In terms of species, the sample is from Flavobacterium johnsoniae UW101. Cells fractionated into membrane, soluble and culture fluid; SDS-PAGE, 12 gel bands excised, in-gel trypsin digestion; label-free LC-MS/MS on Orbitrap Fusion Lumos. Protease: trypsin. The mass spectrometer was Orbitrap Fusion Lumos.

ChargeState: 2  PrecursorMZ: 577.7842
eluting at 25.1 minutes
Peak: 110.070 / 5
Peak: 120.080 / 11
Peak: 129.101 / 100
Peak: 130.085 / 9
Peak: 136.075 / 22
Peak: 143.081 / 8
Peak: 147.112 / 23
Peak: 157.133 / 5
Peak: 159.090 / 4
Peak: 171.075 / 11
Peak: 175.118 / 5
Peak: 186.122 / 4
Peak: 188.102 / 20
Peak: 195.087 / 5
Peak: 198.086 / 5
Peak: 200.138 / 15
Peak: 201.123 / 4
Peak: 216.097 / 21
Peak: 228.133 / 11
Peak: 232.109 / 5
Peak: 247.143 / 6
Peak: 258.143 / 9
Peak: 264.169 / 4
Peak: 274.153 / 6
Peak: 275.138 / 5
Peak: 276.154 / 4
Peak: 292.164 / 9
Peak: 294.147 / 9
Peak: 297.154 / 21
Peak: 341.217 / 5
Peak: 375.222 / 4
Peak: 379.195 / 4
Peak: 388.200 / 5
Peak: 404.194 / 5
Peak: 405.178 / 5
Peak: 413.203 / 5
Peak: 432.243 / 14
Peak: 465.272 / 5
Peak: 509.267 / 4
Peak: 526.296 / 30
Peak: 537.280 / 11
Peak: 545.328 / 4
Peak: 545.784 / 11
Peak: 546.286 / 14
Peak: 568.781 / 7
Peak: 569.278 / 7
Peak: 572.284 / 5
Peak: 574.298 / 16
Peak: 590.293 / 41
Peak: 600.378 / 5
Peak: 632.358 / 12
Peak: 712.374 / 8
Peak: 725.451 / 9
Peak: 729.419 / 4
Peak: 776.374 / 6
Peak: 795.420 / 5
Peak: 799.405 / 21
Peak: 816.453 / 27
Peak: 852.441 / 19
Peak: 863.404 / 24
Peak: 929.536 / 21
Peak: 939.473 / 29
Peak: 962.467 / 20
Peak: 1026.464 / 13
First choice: KYSWPAQM(ox)K
Reliability: 98%
Close rivals: none in contention
PTMs: oxidation on M8
Theoretical neutral mass: 1153.5590 Da
Precursor mass error: -4.5 ppm
Explained intensity: 54%
Cleavages seen: 6 of 8
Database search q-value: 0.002
Source protein: Uncharacterized protein (Fjoh_2897, A5FFV3)
Position in protein: 86-94
Taxon: Flavobacterium johnsoniae
Observed mass: 1153.554 Da
Stretches of unproven order: P5-Q7
Annotation: y1-18 129.10, y5 590.29, y5-64 526.30, y7 863.40, y1 147.11, imm(Y) 136.08, y7-64 799.41, internal PAQ 297.15, y8-64 962.47, parent-64^2+ isotope 546.29, y8 1026.46, parent-64^2+ 545.78, y1-17 130.09, b2 292.16, y2 294.15, y6-64 712.37, parent-18^2+ isotope 569.28, parent-18^2+ 568.78, b2-18 274.15, y6 776.37, y3-18 404.19, y3-17 405.18, b2-17 275.14, a2 264.17, b3 379.20, imm(W) 159.09
Probably co-isolated: NTSGYSIGVEK [z=2] - b2 216.10, y2 276.15, y3 375.22, y4 432.24, y5 545.33, y6 632.36, y7 795.42, y8 852.44, y9 939.47